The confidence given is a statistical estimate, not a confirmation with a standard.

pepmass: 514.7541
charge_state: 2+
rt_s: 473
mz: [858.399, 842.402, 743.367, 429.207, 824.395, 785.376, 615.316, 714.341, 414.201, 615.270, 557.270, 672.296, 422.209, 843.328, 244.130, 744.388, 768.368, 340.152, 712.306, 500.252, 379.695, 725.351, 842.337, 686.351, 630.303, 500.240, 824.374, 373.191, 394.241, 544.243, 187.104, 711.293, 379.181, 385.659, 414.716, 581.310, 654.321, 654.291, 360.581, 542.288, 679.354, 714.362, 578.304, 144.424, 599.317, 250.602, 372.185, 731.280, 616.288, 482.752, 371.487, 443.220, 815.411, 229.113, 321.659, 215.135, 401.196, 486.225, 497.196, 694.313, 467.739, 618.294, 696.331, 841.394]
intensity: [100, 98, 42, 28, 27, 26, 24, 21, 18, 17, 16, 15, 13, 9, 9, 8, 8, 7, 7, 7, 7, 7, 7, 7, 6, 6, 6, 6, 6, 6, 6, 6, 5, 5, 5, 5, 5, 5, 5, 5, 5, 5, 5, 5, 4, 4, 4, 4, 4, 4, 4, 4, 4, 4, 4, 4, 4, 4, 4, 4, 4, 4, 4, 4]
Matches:
  GLDGAKGDAGPA - 99%
Modifications: none | Calculated monoisotopic mass: 1027.4934 Da | Precursor error: +0.2 ppm | Matched intensity: 57% | Precursor neutral mass: 1027.494 Da
Peak identities: y2+ at 187.104, y3+ at 244.130, y9++ at 372.185, b5+ at 414.201, b6+ at 542.288, b7-H2O+ at 581.310, b7+ at 599.317, y7+ at 615.316, y8+ at 686.351, b8-H2O+ at 696.331, b8+ at 714.341, y9-H2O+ at 725.351, y9+ at 743.367, b9+ at 785.376, b10-H2O+ at 824.395, b10+ at 842.402, y10+ at 858.399

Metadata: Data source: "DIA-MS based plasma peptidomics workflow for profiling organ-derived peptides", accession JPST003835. This sample is of Mus musculus origin. Recorded for this sample: material: plasma; extract: endogenous peptide extract. The peptides were measured without protease digestion. The mass spectrometer used for acquisition was timsTOF HT.